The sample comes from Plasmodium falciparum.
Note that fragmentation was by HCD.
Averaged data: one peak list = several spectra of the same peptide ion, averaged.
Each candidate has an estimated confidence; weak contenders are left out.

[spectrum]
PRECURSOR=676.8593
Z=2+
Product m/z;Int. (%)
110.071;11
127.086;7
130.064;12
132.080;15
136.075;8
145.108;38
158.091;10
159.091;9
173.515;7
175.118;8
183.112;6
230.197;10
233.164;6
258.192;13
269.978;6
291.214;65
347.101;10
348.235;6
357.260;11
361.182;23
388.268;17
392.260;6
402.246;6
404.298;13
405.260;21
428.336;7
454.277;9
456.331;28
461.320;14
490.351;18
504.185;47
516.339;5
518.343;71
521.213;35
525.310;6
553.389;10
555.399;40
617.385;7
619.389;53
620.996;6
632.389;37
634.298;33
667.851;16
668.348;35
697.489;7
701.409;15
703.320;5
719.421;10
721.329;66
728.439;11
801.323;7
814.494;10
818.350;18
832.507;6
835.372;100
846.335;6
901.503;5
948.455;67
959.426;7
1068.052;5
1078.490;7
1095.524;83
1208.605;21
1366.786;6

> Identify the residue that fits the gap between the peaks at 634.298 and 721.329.
For a gap of 87.031, the match is serine (S), with residue mass 87.032.

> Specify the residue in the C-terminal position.
It is arginine (R).

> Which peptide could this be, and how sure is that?
[iTRAQ4plex]-IFLNSIC[Carbamidomethyl]GER, 99%

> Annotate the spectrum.
intact tag at 145.108, y1-NH3 at 158.091, y1 at 175.118, a1 at 230.197, b1 at 258.192, int C[Carbamidomethyl]GE at 347.101, y3 at 361.182, b2 at 405.260, a3 at 490.351, y4-NH3 at 504.185, b3 at 518.343, y4 at 521.213, b4 at 632.389, y5 at 634.298, parent-H2O(2+) at 667.851, parent-NH3(2+) at 668.348, b5-H2O at 701.409, y6-H2O at 703.320, b5 at 719.421, y6 at 721.329, b6-H2O at 814.494, y7-NH3 at 818.350, b6 at 832.507, y7 at 835.372, y8 at 948.455, y9-NH3 at 1078.490, y9 at 1095.524